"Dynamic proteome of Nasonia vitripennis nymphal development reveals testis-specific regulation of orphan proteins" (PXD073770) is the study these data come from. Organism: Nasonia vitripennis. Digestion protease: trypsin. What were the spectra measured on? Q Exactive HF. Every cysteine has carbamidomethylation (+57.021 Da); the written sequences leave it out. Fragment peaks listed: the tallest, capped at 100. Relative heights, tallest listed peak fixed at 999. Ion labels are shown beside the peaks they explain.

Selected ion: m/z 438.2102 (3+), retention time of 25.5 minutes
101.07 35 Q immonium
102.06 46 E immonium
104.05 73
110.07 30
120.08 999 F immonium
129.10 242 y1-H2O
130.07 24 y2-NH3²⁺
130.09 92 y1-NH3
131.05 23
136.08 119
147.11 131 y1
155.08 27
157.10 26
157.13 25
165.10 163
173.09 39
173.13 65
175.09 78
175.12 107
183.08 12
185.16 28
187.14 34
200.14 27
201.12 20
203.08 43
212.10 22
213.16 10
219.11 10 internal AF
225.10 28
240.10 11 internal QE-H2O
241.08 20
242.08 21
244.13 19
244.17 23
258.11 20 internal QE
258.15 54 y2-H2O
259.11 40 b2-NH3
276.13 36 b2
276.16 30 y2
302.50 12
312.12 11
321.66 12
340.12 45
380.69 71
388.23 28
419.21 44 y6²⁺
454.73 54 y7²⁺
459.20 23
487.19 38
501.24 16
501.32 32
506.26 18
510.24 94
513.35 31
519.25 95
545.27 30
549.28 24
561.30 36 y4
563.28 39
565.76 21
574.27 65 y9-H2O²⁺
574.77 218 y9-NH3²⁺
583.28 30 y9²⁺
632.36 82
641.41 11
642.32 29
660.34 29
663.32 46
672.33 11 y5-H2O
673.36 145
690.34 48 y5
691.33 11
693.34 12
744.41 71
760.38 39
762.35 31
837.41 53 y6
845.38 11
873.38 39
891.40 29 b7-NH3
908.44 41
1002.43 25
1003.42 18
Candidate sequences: {"FQEAFEREEK": "99%"}
Molecular formula: C58H85N15O20; Theoretical neutral mass: 1311.6095 Da; Intensity explained: 50%; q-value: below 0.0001; Observed mass: 1311.609 Da; Stretches of unproven order: R7-E8
Looks chimeric with: SHDFYPGTTER, 3+, precursor 437.20. Ions: y1 175.12, b2 225.10, b3 340.12, b4 487.19, y4 506.26, y5 563.28